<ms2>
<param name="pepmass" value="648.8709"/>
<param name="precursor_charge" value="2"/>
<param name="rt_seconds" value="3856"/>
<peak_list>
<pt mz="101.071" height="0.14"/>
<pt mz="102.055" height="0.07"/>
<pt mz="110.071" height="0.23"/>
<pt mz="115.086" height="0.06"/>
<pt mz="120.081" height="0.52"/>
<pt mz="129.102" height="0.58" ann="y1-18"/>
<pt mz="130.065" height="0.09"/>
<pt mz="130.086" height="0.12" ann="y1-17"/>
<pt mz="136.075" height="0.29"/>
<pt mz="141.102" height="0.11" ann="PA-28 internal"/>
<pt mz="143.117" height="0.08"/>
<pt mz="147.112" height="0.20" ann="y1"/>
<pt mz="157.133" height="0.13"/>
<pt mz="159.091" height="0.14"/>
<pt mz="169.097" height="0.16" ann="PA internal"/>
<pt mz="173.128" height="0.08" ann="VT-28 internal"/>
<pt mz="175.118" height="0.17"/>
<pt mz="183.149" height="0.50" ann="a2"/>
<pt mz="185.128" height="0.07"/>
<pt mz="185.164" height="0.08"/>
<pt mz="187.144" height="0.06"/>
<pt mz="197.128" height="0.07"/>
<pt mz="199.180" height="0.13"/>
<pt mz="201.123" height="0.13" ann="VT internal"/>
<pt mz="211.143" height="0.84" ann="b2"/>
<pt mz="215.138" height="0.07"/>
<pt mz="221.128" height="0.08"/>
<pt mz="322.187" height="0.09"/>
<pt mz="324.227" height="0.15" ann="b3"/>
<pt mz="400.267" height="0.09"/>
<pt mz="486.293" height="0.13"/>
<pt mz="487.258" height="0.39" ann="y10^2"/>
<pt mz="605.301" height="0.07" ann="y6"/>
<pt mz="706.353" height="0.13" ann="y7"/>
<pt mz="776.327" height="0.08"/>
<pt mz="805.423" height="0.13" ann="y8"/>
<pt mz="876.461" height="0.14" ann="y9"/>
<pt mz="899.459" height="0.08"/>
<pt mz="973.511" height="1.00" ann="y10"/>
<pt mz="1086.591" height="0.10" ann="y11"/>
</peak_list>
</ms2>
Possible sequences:
1) LPIPAVTNVGGMK (99%)
Modifications: none | Elemental formula: C58H101N15O16S | Mass error: +0.1 ppm | Cleavages seen: 7 of 12 | Observed mass: 1295.727 Da | Order not fixed by the main ion series: L1-P2, N8-M12

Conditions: Taxonomy: Nasonia vitripennis. Digestion protease: trypsin. Measurements were performed with Q Exactive HF as the instrument.